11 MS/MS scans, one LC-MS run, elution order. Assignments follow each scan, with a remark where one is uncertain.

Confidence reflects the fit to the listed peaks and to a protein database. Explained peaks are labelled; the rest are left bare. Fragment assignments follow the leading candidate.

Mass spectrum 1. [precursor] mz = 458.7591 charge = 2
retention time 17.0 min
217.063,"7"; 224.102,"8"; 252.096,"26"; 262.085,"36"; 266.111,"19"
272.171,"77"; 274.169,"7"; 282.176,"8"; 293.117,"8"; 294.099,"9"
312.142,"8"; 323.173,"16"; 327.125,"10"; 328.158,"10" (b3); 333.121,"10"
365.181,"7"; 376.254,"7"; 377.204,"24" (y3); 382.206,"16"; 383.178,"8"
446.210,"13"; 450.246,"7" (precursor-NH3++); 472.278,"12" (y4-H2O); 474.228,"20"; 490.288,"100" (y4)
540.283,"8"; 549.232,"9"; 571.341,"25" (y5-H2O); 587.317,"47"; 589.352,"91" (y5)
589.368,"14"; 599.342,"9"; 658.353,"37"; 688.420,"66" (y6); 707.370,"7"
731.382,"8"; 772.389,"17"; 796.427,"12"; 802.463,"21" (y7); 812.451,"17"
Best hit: NNVVLTEK
Conf.: 99%
Other contenders: none
Taxon: Flavobacterium johnsoniae; Residues the ladder does not order: T6-K8

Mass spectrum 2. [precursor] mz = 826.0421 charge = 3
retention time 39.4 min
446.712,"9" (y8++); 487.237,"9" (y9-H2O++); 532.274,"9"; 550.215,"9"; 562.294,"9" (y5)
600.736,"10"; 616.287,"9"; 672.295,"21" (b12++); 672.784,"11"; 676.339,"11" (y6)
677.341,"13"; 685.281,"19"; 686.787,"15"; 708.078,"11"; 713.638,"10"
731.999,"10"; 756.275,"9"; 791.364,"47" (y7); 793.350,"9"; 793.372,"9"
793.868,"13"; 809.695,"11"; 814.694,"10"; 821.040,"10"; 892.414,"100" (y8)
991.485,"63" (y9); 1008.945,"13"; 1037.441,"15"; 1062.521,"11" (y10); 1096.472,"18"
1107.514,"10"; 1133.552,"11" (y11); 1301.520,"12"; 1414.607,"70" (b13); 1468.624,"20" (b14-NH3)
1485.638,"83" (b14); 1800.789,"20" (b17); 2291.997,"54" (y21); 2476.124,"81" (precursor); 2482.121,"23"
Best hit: AITDDQMHGPYNAAVTDNTTNAR
Conf.: 55%
Other contenders: AVTDEQMHGPYNAAVTDNTTNAR (35%)
Different peptides fit this precursor.

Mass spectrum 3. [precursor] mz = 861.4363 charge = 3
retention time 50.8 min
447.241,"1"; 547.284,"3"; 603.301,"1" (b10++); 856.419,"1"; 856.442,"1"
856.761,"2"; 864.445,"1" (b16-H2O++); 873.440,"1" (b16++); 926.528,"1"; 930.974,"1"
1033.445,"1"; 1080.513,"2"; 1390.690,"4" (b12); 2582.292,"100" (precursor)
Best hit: IRLTGSYYHNANLGNANIYSANR
Conf.: 60%
Other contenders: none

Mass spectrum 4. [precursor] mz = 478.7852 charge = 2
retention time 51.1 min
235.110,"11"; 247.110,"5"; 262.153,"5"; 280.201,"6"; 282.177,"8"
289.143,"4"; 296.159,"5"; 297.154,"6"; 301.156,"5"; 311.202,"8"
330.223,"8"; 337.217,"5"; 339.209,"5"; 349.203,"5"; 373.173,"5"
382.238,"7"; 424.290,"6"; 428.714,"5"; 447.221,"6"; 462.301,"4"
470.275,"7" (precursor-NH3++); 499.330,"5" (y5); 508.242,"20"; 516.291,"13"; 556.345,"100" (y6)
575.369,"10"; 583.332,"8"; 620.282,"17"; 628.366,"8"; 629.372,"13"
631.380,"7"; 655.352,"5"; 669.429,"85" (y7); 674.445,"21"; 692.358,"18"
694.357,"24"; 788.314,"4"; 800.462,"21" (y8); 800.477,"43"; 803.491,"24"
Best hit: GVMLGPALAK
Conf.: 90%
Other contenders: none
Taxon: Flavobacterium johnsoniae; Residues the ladder does not order: G1-V2, P6-K10

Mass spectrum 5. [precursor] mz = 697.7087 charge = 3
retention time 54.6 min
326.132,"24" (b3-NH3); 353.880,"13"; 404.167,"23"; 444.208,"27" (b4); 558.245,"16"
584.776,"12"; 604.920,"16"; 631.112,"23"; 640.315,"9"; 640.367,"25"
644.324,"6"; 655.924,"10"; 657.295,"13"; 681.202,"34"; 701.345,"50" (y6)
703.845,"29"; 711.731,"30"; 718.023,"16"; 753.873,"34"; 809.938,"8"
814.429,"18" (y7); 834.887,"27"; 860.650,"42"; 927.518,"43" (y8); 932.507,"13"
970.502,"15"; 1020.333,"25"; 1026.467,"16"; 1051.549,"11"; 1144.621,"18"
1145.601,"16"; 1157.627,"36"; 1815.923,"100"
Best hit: NIDTGKKPYFIIPEAEQK
Conf.: 90%
Other contenders: none
Taxon: Flavobacterium johnsoniae; Residues the ladder does not order: N1-T4, G5-F10, P13-K18

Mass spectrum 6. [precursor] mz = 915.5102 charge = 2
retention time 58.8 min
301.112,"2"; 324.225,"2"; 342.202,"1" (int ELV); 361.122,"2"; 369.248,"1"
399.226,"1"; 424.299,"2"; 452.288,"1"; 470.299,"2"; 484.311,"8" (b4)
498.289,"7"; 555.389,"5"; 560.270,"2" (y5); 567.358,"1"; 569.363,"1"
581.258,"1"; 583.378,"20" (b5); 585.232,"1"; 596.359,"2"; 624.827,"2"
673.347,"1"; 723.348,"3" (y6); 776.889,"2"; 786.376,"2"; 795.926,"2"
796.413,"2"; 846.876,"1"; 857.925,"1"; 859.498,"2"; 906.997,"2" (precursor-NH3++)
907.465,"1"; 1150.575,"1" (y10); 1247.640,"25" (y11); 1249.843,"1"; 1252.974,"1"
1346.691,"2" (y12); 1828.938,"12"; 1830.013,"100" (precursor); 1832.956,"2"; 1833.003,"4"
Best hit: IKELVPSVQLYSSNPR
Conf.: 90%
Other contenders: none
Residues the ladder does not order: I1-L4, S7-L10, S12-R16

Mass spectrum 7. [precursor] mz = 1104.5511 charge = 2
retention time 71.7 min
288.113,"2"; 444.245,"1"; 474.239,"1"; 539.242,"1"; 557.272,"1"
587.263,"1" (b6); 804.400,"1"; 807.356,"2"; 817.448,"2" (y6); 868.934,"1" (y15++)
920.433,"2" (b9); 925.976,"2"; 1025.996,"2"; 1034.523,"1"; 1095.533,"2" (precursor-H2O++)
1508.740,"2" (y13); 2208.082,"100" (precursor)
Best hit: SAEALDLGYLGDADVKEWQK
Conf.: 90%
Other contenders: none
Taxon: Flavobacterium johnsoniae; Residues the ladder does not order: S1-L5, G8-Y9, L10-D14, V15-K20

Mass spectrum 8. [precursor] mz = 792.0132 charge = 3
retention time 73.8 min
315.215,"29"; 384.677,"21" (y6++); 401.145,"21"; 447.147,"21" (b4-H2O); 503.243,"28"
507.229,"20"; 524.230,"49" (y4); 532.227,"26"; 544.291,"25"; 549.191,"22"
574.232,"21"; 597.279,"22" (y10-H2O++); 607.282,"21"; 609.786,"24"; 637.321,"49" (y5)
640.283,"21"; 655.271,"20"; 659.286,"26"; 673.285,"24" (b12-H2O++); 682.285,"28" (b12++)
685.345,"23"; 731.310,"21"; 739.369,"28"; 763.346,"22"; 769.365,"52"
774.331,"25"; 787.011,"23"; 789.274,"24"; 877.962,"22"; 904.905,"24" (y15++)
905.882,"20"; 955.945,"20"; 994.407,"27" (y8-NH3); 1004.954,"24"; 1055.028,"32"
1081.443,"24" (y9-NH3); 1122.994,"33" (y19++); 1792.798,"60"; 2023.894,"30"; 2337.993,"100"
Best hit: EGYDTFHPSELSNEMLDDFK
Conf.: 90%
Other contenders: none
Residues the ladder does not order: G2-T5, F6-S12, N13-E14, D17-K20

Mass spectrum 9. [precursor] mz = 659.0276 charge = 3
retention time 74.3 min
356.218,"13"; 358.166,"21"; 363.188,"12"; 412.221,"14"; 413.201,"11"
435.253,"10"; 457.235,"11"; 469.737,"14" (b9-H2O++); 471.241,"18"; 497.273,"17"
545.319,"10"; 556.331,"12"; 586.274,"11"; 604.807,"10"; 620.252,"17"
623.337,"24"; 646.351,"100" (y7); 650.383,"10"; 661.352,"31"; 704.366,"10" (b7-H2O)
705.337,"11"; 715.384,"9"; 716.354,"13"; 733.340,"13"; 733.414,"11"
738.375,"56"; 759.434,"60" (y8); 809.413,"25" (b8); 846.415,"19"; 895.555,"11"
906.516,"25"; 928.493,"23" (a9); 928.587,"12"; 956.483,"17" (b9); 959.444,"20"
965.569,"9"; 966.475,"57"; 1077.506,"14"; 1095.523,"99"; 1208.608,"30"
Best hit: DPNKPIGSFIFLGQTGVGK
Conf.: 90%
Other contenders: none
Residues the ladder does not order: D1-S8, I10-F11, G13-K19

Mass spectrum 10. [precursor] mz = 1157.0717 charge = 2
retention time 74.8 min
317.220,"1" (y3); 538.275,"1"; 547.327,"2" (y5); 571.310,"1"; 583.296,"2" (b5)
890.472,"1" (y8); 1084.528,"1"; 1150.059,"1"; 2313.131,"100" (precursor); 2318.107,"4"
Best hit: HQAFVGTSYFDAVQNTVMIGK
Conf.: 30%
Other contenders: HQAFVGTSYFDAVQNTVMLGK (30%)
The I/L forms fit the peaks equally well.

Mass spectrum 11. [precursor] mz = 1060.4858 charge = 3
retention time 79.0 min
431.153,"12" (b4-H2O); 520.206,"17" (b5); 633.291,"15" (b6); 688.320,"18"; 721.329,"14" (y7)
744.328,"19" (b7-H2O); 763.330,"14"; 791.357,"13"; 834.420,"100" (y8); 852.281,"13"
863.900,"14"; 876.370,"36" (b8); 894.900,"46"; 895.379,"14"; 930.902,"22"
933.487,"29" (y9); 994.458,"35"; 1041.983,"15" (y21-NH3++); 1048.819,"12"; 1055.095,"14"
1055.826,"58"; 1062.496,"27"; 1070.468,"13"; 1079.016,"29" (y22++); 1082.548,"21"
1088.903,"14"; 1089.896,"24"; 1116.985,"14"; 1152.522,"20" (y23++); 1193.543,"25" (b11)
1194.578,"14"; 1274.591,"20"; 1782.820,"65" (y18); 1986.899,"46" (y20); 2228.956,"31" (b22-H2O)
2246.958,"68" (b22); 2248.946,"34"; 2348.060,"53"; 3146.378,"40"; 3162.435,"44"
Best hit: FDEGALENFGLGFGGNYASDNAVLDSDVTGK
Conf.: 90%
Other contenders: none
Taxon: Flavobacterium johnsoniae; Residues the ladder does not order: F1-A5, E7-N8, G10-L11, G12-F13, G14-A22, D25-K31

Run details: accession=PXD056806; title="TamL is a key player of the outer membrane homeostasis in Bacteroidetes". The sample was sourced from Flavobacterium johnsoniae. The sample: medium: CYE medium. Cleavage enzyme: trypsin. Tandem mass spectra were obtained on timsTOF Pro.